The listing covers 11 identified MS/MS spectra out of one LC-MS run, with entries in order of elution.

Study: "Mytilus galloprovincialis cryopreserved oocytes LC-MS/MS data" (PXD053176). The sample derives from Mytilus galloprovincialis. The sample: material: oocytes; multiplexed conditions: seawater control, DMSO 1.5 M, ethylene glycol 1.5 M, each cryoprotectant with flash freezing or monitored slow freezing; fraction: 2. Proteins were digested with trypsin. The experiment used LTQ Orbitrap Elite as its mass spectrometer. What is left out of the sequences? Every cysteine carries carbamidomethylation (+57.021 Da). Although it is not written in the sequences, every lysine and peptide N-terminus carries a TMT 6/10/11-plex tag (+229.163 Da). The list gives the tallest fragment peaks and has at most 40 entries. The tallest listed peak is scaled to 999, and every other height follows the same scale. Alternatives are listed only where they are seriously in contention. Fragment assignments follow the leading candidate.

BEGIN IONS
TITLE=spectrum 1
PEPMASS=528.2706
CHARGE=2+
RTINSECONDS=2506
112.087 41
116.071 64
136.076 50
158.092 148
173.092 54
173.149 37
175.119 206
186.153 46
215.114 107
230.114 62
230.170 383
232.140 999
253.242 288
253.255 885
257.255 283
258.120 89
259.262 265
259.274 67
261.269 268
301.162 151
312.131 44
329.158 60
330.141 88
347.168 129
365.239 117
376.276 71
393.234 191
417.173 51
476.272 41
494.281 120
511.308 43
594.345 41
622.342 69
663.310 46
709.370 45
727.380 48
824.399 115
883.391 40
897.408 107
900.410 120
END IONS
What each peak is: {"175.119": "y1 +R", "232.140": "y2 +G", "663.310": "y6", "393.234": "b1 +Y", "494.281": "b2 +T", "824.399": "b5 +NSE", "158.092": "y1-NH3", "215.114": "y2-NH3", "476.272": "b2-H2O", "365.239": "a1", "112.087": "Imm-R-NH3", "136.076": "Imm-Y", "230.170": "intact tag"}
Putative IDs: {"YTNSEGR": "high, 95%"}
Formula: C41[13C]4H71N12[15N]O16
Share of listed intensity explained: 42%
Protein match: Uncharacterized protein (MGAL_10B046168, A0A8B6DAI7)
Protein positions: 69-75
Taxon: Mytilus galloprovincialis

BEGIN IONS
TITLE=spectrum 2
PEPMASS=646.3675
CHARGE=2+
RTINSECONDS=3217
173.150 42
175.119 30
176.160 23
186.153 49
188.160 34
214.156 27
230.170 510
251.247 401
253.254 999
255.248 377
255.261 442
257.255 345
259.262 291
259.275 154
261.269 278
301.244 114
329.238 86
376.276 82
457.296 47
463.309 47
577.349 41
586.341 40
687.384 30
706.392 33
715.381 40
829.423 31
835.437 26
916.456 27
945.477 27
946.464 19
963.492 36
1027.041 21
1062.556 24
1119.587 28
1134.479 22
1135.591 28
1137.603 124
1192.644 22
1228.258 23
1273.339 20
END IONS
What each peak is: {"376.276": "y1 +K", "463.309": "y2 +S", "577.349": "y3 +N", "706.392": "y4 +E", "835.437": "y5 +E", "963.492": "y6 +Q", "329.238": "b1 +V", "457.296": "b2 +Q", "586.341": "b3 +E", "715.381": "b4 +E", "829.423": "b5 +N", "916.456": "b6 +S", "945.477": "y6-H2O", "946.464": "y6-NH3", "301.244": "a1", "687.384": "a4", "230.170": "intact tag"}
Putative IDs: {"VQEENSK": "high, 90%"}
Formula: C49[13C]8H96N12[15N]2O19
Share of listed intensity explained: 25%

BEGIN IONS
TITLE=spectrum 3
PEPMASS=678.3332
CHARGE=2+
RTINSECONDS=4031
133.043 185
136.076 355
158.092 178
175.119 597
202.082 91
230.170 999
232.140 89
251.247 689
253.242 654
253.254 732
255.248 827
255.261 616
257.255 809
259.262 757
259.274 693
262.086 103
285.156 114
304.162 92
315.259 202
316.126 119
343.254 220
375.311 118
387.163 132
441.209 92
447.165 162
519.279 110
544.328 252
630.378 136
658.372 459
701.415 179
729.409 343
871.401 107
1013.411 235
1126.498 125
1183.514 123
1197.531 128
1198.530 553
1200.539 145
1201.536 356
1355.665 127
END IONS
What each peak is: {"175.119": "y1 +R", "304.162": "y2 +E", "1013.411": "y8", "343.254": "b1 +L", "544.328": "b3 +SN", "658.372": "b4 +N", "729.409": "b5 +A", "158.092": "y1-NH3", "447.165": "y3-NH3", "315.259": "a1", "630.378": "a4", "701.415": "a5", "1355.665": "precursor", "316.126": "int. SNN", "387.163": "int. SNNA", "133.043": "Imm-C(cam)", "136.076": "Imm-Y", "230.170": "intact tag"}
Putative IDs: {"LSNNAYCER": "very high, 99%"}
Formula: C53[13C]4H91N16[15N]O19S
Share of listed intensity explained: 38%
Protein match: NADH dehydrogenase [ubiquinone] 1 alpha subcomplex subunit 7 (MGAL_10B058438, A0A8B6FLR3)
Protein positions: 82-90
Taxon: Mytilus galloprovincialis

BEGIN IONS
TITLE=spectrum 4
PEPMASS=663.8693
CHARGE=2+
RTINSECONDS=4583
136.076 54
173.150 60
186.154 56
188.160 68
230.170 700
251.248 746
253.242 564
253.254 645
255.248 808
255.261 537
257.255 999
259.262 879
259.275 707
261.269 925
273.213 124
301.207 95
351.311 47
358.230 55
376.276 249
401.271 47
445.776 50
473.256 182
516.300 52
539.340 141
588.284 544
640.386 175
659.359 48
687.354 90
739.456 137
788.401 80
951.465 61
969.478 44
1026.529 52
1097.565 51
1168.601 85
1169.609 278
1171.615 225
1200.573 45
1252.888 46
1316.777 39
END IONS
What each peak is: {"376.276": "y1 +K", "539.340": "y2 +Y", "640.386": "y3 +T", "739.456": "y4 +V", "1026.529": "y7 +GDD", "301.207": "b1 +A", "358.230": "b2 +G", "473.256": "b3 +D", "588.284": "b4 +D", "687.354": "b5 +V", "788.401": "b6 +T", "951.465": "b7 +Y", "273.213": "a1", "659.359": "a5", "136.076": "Imm-Y", "230.170": "intact tag"}
Putative IDs: {"AGDDVTYK": "very high, 99%"}
Formula: C53[13C]8H97N11[15N]2O19
Share of listed intensity explained: 26%
Protein match: CSD domain-containing protein (MGAL_10B093451, A0A8B6EPF3)
Protein positions: 92-99
Taxon: Mytilus galloprovincialis

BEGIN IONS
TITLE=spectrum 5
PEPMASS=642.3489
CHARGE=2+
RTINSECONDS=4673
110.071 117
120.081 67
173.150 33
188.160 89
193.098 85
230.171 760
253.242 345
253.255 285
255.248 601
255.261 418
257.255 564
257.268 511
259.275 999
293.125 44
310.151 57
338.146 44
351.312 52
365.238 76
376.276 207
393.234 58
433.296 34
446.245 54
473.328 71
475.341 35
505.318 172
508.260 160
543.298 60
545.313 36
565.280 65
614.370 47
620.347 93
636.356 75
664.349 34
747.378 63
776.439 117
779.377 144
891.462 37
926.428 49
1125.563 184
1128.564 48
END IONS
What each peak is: {"376.276": "y1 +K", "505.318": "y2 +E", "620.347": "y3 +D", "776.439": "y5 +GV", "891.462": "y6 +D", "393.234": "b1 +Y", "508.260": "b2 +D", "565.280": "b3 +G", "664.349": "b4 +V", "779.377": "b5 +D", "365.238": "a1", "636.356": "a4", "230.171": "intact tag"}
Putative IDs: {"YDGVDEK": "very high, 99%"}
Formula: C51[13C]8H92N10[15N]2O19
Share of listed intensity explained: 29%
Protein match: Cathepsin F (MGAL_10B019007, A0A8B6GN74)
Protein positions: 505-511
Taxon: Mytilus galloprovincialis

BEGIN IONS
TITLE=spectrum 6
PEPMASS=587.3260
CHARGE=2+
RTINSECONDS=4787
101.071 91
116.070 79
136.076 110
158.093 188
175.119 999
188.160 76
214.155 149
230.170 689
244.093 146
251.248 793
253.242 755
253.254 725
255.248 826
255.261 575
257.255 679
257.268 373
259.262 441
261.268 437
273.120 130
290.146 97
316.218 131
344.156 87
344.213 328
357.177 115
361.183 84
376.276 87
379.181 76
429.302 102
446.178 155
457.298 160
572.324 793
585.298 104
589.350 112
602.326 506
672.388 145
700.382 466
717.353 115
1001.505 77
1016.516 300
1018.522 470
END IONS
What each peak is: {"175.119": "y1 +R", "290.146": "y2 +D", "361.183": "y3 +A", "602.326": "y5 +QI", "717.353": "y6 +D", "344.213": "b1 +N", "457.298": "b2 +I", "572.324": "b3 +D", "700.382": "b4 +Q", "158.093": "y1-NH3", "273.120": "y2-NH3", "344.156": "y3-NH3", "585.298": "y5-NH3", "316.218": "a1", "429.302": "a2", "672.388": "a4", "357.177": "int. IDQ", "101.071": "Imm-Q", "230.170": "intact tag"}
Putative IDs: {"NIDQIADR": "very high, 99%"}
Formula: C46[13C]4H85N14[15N]O17
Share of listed intensity explained: 42%

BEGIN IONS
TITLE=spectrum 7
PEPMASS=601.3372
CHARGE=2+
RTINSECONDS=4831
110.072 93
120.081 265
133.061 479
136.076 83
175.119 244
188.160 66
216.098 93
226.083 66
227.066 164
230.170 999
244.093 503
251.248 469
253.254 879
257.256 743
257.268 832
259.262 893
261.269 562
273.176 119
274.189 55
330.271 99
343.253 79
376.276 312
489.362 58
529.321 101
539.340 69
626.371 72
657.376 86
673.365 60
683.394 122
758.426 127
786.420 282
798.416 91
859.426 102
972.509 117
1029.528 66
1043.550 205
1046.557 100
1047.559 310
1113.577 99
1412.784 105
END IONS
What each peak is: {"175.119": "y1 +R", "673.365": "y6", "859.426": "y8 +GE", "343.253": "b1 +L", "529.321": "b3 +GE", "657.376": "b5 +AG", "786.420": "b6 +E", "758.426": "a6", "230.170": "intact tag"}
Putative IDs: {"LGEAGELQR": "high, 90%"}
Formula: C48[13C]4H89N14[15N]O17
Share of listed intensity explained: 20%
Protein match: Spectrin beta chain (MGAL_10B079156, A0A8B6DFL6)
Protein positions: 1057-1065
Taxon: Mytilus galloprovincialis

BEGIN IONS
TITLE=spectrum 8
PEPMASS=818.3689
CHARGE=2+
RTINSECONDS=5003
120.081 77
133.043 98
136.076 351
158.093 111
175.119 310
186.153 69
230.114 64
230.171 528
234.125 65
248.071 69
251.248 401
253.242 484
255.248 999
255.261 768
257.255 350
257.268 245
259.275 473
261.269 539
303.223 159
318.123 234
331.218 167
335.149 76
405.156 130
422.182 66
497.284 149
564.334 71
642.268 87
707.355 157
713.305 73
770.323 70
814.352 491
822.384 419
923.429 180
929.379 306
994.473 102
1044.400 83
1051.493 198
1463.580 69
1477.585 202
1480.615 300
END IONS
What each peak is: {"175.119": "y1 +R", "335.149": "y2 +C", "422.182": "y3 +S", "642.268": "y5 +GY", "713.305": "y6 +A", "814.352": "y7 +T", "929.379": "y8 +D", "1044.400": "y9 +D", "331.218": "b1 +T", "707.355": "b4 +NFD", "822.384": "b5 +D", "923.429": "b6 +T", "994.473": "b7 +A", "1051.493": "b8 +G", "158.093": "y1-NH3", "318.123": "y2-NH3", "405.156": "y3-NH3", "303.223": "a1", "564.334": "a3", "230.114": "int. TAG", "120.081": "Imm-F", "133.043": "Imm-C(cam)", "136.076": "Imm-Y", "230.171": "intact tag"}
Putative IDs: {"TNFDDTAGYSCR": "very high, 99%"}
Formula: C65[13C]4H103N18[15N]O25S
Share of listed intensity explained: 46%

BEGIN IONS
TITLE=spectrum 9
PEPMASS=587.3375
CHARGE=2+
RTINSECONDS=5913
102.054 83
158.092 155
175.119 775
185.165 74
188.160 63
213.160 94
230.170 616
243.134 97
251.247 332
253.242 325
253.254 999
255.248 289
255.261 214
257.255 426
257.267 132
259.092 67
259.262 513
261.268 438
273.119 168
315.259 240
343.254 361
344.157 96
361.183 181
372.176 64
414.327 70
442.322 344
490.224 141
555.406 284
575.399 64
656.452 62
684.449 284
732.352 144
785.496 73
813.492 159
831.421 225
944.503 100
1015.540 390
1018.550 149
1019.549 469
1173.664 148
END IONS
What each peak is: {"175.119": "y1 +R", "361.183": "y3 +AD", "490.224": "y4 +E", "732.352": "y6 +LE", "831.421": "y7 +V", "343.254": "b1 +L", "442.322": "b2 +V", "555.406": "b3 +L", "684.449": "b4 +E", "813.492": "b5 +E", "158.092": "y1-NH3", "273.119": "y2-NH3", "344.157": "y3-NH3", "315.259": "a1", "414.327": "a2", "656.452": "a4", "785.496": "a5", "1173.664": "precursor", "372.176": "int. LEE", "102.054": "Imm-E", "230.170": "intact tag"}
Putative IDs: {"LVLEEADR": "very high, 99%"}
Formula: C48[13C]4H89N12[15N]O17
Share of listed intensity explained: 47%
Protein match: T-complex protein 1 subunit delta (MGAL_10B055591, A0A8B6FRQ3)
Protein positions: 1294-1301
Taxon: Mytilus galloprovincialis

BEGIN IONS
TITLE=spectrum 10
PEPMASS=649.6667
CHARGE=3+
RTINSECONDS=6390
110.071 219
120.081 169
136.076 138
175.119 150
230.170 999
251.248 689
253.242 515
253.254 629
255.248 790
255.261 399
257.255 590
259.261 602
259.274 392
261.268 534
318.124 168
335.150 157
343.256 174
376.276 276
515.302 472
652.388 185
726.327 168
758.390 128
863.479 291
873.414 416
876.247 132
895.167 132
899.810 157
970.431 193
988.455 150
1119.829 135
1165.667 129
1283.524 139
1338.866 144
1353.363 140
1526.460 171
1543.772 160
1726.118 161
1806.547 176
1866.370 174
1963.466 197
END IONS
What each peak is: {"376.276": "y1 +K", "652.388": "y3 +FE", "863.479": "y5 +PN", "343.256": "b1 +I", "515.302": "b3 +GD", "758.390": "b5 +EN", "873.414": "b6 +D", "970.431": "b7-NH3", "120.081": "Imm-F", "230.170": "intact tag"}
Putative IDs: {"IGDENDNPPNFEK": "very high, 99%"}
Formula: C79[13C]8H133N19[15N]2O29
Share of listed intensity explained: 28%
Protein match: Uncharacterized protein (MGAL_10B068436, A0A8B6HIH3)
Protein positions: 1111-1123
Taxon: Mytilus galloprovincialis

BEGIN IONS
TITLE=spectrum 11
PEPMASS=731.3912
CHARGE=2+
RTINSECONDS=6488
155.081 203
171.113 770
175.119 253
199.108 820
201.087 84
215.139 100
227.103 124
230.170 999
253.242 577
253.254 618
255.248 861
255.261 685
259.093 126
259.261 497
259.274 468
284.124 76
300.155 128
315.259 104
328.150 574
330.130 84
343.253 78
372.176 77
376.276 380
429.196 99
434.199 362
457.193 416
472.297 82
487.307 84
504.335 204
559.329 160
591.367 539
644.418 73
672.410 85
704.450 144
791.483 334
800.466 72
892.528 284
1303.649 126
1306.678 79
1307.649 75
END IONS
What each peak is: {"175.119": "y1 +R", "434.199": "y4 +GSD", "343.253": "b1 +I", "472.297": "b2 +E", "559.329": "b3 +S", "672.410": "b4 +I", "800.466": "b5 +Q", "315.259": "a1", "644.418": "a4", "230.170": "intact tag"}
Putative IDs: {"IESIQLDGSDR": "high, 90%"}
Formula: C58[13C]4H105N16[15N]O23
Share of listed intensity explained: 19%
Protein match: Low-density lipoprotein receptor-related protein 4 (MGAL_10B090227, A0A8B6H8C3)
Protein positions: 415-425
Taxon: Mytilus galloprovincialis